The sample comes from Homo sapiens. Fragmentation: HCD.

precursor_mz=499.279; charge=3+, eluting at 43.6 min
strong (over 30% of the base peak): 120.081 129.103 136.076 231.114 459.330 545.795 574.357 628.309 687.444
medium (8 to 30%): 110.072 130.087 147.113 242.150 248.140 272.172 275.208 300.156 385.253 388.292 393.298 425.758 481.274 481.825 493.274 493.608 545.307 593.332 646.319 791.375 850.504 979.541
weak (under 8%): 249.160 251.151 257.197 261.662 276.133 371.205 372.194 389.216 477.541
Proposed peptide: QFLQEYLDAIKK 0.99
Modifications: none
Calculated monoisotopic mass: 1494.8082 Da
Share of listed intensity explained: 84%
Protein match: Serpin B4 (SERPINB4, P48594)
Protein's organism: Homo sapiens
Assigned peaks: 136.08: Imm-Y; 574.36: y5; 545.80: y9-NH3++; 687.44: y6; 628.31: b5-H2O; 129.10: y1-H2O; 459.33: y4; 120.08: Imm-F; 791.38: b6-H2O; 850.50: y7; 275.21: y2; 979.54: y8; 242.15: internal LQ; 147.11: y1; 493.61: precursor-NH3+++; 425.76: y7++; 481.27: y8-H2O++; 545.31: y9-H2O++; 646.32: b5; 388.29: y3; 130.09: y1-NH3; 248.14: a2; 300.16: internal LDA; 493.27: precursor-H2O+++; 276.13: b2; 389.22: b3; 372.19: b3-NH3; 371.21: b3-H2O; 257.20: y2-H2O